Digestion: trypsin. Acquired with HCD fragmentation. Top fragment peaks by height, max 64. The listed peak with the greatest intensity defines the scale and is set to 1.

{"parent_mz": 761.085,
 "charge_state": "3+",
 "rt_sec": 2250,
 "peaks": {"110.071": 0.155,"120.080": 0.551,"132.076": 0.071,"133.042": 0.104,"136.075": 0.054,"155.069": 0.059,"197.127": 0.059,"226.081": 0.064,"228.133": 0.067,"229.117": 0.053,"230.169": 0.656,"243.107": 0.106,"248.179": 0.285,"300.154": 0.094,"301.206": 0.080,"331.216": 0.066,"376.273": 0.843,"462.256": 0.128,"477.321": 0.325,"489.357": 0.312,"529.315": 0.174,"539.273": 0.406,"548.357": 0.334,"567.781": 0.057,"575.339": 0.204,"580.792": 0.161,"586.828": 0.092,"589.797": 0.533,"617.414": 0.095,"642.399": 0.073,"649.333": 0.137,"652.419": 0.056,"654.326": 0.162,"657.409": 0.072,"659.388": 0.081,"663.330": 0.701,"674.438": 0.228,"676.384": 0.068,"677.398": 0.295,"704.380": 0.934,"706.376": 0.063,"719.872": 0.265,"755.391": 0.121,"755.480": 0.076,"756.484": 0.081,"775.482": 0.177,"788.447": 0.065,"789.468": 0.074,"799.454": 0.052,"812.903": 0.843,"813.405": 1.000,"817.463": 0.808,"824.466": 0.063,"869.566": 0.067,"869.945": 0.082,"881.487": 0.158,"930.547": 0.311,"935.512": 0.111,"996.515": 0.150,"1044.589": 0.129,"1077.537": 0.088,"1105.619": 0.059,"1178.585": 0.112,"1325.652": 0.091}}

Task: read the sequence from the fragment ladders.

The precursor appears at m/z 761.085 with charge 3+; its neutral mass is 2280.233 Da.

y ladder, starting at 19.018 for water plus a proton, read from the C-terminus:
y1 376.273: +357.255 = K(+229.16)
y2 477.321: +101.048 = T
y3 548.357: +71.036 = A
y4 677.398: +129.041 = E
y5 824.466: +147.068 = F
y6 881.487: +57.021 = G
y7 996.515: +115.028 = D
Between the last y ion and the whole peptide (MH+): 1284.73 = residues not identified by this step

b-ion series, N-terminus onward, starting at 1.007 (a proton):
b1 331.216: +330.209 = T with the terminal +229.16
b2 462.256: +131.040 = M
b3 575.339: +113.083 = L/I
b4 704.380: +129.041 = E
b5 817.463: +113.083 = L/I
b6 930.547: +113.084 = L/I
b7 1044.589: +114.042 = N

Joining the ladders at b 1044.589 and y 996.515: 241.14 = possibly L/I + Q (order not shown)

Combined: (+229.16)-TMLELLN[gap 241.14]DGFEATK(+229.16). These steps give only the mass of each gap. Mass does not tell L from I, so L stands for either.

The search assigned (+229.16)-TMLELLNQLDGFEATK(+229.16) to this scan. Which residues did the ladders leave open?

QL accounts for the 241.14 gap (calc. 241.143).
Total: 2280.244 Da calculated, 2280.233 Da from the precursor.

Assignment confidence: high, 99%
Annotation: 120.080 -> imm F, 230.169 -> cleaved tag, 331.216 -> b1, 376.273 -> y1, 462.256 -> b2, 477.321 -> y2, 548.357 -> y3, 575.339 -> b3, 659.388 -> y4-H2O, 676.384 -> a4, 677.398 -> y4, 704.380 -> b4, 789.468 -> a5, 799.454 -> b5-H2O, 817.463 -> b5, 824.466 -> y5, 881.487 -> y6, 930.547 -> b6, 996.515 -> y7, 1044.589 -> b7